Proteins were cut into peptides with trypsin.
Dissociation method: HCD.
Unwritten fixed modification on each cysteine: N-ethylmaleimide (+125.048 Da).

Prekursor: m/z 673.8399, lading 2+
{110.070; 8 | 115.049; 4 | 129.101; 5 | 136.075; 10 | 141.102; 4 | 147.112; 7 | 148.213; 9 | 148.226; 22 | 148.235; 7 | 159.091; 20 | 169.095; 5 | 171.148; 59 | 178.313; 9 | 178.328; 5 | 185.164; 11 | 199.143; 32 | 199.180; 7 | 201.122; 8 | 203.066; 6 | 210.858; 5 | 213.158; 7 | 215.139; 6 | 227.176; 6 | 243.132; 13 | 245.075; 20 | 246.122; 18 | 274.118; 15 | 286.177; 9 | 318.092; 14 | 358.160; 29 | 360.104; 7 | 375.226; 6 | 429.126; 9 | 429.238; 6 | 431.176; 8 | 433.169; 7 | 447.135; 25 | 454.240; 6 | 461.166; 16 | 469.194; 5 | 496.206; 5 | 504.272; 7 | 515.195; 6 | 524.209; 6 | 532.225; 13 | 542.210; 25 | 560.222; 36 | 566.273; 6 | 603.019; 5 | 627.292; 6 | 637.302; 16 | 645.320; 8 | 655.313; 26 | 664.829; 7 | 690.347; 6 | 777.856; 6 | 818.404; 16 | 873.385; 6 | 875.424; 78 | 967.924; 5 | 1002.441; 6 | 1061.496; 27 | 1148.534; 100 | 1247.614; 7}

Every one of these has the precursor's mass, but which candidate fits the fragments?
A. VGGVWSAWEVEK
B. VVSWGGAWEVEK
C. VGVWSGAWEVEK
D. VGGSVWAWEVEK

B (VVSWGGAWEVEK).

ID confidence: confident, 99%
Matched peaks: y10 1148.53, y8 875.42, a2 171.15, b2 199.14, internal EVE 358.16, y9 1061.50, imm W 159.09, internal SW-CO 246.12, y7 818.40, internal SW 274.12, b3 286.18, precursor-H2O++ 664.83, y4 504.27, y11 1247.61, y1 147.11, b4-H2O 454.24, y5 690.35, y3 375.23, y1-H2O 129.10, internal GG 115.05